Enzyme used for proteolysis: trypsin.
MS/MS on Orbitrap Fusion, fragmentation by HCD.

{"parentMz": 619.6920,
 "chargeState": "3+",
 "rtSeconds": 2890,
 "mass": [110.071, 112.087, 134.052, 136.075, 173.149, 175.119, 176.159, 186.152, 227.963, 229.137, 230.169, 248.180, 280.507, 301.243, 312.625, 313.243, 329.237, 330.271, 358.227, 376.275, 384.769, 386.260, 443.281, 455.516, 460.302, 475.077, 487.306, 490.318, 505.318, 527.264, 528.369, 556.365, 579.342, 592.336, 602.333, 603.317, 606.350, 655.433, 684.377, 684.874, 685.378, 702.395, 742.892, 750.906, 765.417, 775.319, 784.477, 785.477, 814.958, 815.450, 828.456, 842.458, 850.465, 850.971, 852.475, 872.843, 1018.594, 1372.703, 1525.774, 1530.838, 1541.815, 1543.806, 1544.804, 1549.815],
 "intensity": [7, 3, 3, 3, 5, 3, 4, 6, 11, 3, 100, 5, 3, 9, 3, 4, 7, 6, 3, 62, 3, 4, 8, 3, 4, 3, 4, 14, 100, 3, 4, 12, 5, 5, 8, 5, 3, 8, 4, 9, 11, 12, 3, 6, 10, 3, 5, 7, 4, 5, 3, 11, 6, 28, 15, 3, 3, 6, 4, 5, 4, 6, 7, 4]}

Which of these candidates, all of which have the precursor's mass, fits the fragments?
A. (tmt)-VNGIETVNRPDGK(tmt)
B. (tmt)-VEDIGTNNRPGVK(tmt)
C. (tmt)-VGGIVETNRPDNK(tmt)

Answer: C
How many b and y ions match? 3 for A, 2 for B and 10 for C.

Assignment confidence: 99%
Fragment ions:
m/z 230.169: intact tag
m/z 376.275: y1
m/z 490.318: y2
m/z 556.365: b4
m/z 702.395: y4
m/z 301.243: a1
m/z 655.433: b5
m/z 443.281: b3
m/z 329.237: b1
m/z 784.477: b6
m/z 528.369: a4
m/z 684.377: b11^2+
m/z 386.260: b2
m/z 112.087: immonium R-NH3